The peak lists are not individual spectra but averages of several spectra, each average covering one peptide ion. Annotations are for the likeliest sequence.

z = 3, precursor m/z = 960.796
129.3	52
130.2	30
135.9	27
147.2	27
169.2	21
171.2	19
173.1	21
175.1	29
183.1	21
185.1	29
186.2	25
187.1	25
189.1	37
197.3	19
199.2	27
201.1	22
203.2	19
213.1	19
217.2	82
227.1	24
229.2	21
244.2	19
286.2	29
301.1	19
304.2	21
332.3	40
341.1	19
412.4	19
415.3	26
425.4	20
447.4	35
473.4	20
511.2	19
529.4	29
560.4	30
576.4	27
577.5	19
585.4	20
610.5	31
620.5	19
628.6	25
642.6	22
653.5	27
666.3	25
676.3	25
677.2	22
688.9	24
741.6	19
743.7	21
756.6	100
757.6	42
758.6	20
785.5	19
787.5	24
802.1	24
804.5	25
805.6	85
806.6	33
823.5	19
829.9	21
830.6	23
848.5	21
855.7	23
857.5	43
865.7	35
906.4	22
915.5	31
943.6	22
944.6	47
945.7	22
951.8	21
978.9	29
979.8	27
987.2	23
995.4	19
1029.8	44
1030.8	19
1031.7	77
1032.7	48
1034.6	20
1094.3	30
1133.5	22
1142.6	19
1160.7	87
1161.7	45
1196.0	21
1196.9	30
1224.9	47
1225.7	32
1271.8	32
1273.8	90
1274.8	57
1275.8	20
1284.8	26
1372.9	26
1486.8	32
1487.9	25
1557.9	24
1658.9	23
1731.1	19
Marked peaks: y1 at 147.2 | a2 at 189.1 | b2-H2O at 199.2 | b2 at 217.2 | b3-H2O at 286.2 | b3 at 304.2 | y3 at 332.3 | b4-H2O at 415.3 | y4 at 447.4 | y5 at 560.4 | b14-H2O²⁺ at 653.5 | a7 at 666.3 | b7-H2O at 676.3 | b15-H2O²⁺ at 688.9 | y7 at 756.6 | y7 isotope at 757.6 | b17²⁺ at 804.5 | b8 at 823.5 | y16²⁺ at 829.9 | y8 at 857.5 | y17²⁺ at 865.7 | b9-H2O at 906.4 | y9 at 944.6 | y9 isotope at 945.7 | y21²⁺ at 1029.8 | y10 at 1031.7 | y10 isotope at 1032.7 | b11-H2O at 1034.6 | y22²⁺ at 1094.3 | b12-H2O at 1133.5 | y11 at 1160.7 | y11 isotope at 1161.7 | y25²⁺ at 1224.9 | y12 at 1273.8 | y12 isotope at 1274.8 | y13 at 1372.9 | y14 at 1486.8 | y14 isotope at 1487.9 | y15 at 1557.9 | y16 at 1658.9
Match: TDSEGGFETGAVATANVLESSTPVIDGKQ (confidence 0.98)
Mods: none
Backbone bonds with an ion: 20 of 28
Order not fixed by the main ion series: T1-D2, G5-F7, T9-V12, P23-V24, G27-K28

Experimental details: Species: Zea mays. Dissociation method: HCD. Fragment m/z values are accurate only to about 0.5.